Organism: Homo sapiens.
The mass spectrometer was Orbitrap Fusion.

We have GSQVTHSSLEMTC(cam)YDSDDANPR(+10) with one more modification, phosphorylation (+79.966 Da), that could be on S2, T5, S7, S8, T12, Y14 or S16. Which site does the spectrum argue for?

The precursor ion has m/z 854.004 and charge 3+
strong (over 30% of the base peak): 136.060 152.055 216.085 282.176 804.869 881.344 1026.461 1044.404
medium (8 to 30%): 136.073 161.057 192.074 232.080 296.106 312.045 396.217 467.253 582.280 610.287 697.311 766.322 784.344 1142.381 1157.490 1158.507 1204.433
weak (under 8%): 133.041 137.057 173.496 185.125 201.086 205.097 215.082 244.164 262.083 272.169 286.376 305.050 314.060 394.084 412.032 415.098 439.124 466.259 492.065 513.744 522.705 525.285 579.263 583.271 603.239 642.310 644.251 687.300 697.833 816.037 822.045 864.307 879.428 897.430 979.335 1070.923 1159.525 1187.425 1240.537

S16 bears the modification, and the peptide is GSQVTHSSLEMTC(cam)YDS(ph)DDANPR(+10). What is seen for y7 at 864.307 and y8 at 979.335 fits S16 and does not fit Y14. What is seen for y7 at 864.307, y8 at 979.335 and y9 at 1142.381 fits S16 and does not fit T12. When tested against b10 at 1026.461, y9 at 1142.381 and b11 at 1157.490, the placement at S16 holds and the placement at S8 does not.

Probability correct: 99%
Marked peaks: 185.13 is y1; 282.18 is y2; 396.22 is y3; 467.25 is y4; 582.28 is y5; 864.31 is y7; 979.34 is y8; 1142.38 is y9; 1044.40 is y17++; 610.29 is b6; 697.31 is b7; 784.34 is b8; 897.43 is b9; 1026.46 is b10; 513.74 is b10++; 1157.49 is b11; 579.26 is b11++; 881.34 is y8-H3PO4; 522.71 is y9-H3PO4++; 1204.43 is y10-H3PO4; 766.32 is b8-H2O; 879.43 is b9-H2O; 1240.54 is b12-H2O; 262.08 is int TC(cam); 439.12 is int C(cam)YD; 133.04 is immonium C(cam); 136.07 is immonium Y; 1158.51 is b11 M+1; 1159.53 is b11 M+2